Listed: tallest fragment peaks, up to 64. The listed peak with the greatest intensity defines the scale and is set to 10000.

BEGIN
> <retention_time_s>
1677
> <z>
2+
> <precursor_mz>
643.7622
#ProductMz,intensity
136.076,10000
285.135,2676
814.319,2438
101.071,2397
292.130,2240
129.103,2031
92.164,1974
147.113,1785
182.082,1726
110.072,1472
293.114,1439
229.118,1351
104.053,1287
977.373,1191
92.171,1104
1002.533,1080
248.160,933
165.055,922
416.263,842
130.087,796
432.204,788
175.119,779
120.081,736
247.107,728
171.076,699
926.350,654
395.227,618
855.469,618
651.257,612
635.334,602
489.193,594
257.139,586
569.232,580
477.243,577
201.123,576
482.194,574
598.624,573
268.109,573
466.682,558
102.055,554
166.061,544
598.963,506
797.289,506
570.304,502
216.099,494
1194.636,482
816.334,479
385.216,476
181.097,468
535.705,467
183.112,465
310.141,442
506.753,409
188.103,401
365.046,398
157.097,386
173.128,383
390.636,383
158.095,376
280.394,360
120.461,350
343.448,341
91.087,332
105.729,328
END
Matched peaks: 101.071 (Q immonium); 102.055 (E immonium); 104.053 (M immonium); 110.072 (H immonium); 136.076 (Y immonium); 182.082 (y1); 188.103 (a2); 216.099 (b2); 292.130 (y2-H2O); 293.114 (y2-NH3); 310.141 (y2); 482.194 (b4); 489.193 (b8 2+); 569.232 (b5); 797.289 (b7-NH3); 814.319 (b7); 977.373 (b8)
Putative peptide: NTEHSMNYQY
Certainty: confident
Elemental formula: C54H75N15O20S
Matched intensity: 45%
Bond coverage: 6 of 9
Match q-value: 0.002
Measured neutral mass: 1285.510 Da
Order not fixed by the main ion series: N1-T2, E3-H4, M6-N7

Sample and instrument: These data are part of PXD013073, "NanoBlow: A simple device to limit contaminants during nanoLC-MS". The specimen is from Mus musculus. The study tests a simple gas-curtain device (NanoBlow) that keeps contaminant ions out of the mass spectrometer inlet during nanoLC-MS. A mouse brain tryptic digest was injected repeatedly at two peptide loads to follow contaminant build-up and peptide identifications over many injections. The peptides come from proteins digested with trypsin. Spectra were recorded on Q Exactive using HCD fragmentation.